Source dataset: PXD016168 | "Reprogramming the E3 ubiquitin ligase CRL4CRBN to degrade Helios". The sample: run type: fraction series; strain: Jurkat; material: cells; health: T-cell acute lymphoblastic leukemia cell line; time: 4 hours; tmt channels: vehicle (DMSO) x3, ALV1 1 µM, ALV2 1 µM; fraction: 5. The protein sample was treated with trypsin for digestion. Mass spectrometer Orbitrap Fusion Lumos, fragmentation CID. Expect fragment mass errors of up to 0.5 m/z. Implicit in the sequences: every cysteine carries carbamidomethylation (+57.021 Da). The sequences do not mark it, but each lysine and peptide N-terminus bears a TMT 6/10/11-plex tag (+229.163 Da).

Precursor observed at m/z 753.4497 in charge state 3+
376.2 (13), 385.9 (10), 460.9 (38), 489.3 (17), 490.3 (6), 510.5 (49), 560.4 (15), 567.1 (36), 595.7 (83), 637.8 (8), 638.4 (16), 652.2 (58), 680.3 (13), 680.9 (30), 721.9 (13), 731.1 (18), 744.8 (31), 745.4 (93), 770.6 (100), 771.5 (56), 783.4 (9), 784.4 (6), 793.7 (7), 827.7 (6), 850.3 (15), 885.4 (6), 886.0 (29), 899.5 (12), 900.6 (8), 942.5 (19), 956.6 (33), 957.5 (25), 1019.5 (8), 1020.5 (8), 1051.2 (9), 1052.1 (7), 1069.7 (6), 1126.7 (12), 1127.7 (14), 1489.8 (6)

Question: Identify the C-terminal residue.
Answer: That is lysine (K).

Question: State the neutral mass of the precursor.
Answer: It is 2257.327 Da, since (m/z − 1.00728) × 3 gives that value.

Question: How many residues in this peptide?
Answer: A total of 16 residues.

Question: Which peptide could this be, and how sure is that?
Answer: QVYYHVLGLGEPLALK
ID confidence: confident, 99%

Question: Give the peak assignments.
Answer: 376.2 = y1, 489.3 = y2, 560.4 = y3, 770.6 = y5, 385.9 = y5++, 899.5 = y6, 956.6 = y7, 1069.7 = y8, 1126.7 = y9, 783.4 = b4, 460.9 = b5++, 1019.5 = b6, 510.5 = b6++, 567.1 = b7++, 595.7 = b8++, 652.2 = b9++, 680.3 = b10++, 744.8 = b11++, 793.7 = b12++, 850.3 = b13++, 885.4 = b14++, 490.3 = y2 13C, 771.5 = y5 13C, 900.6 = y6 13C, 957.5 = y7 13C

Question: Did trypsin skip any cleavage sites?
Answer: Missed sites: 0.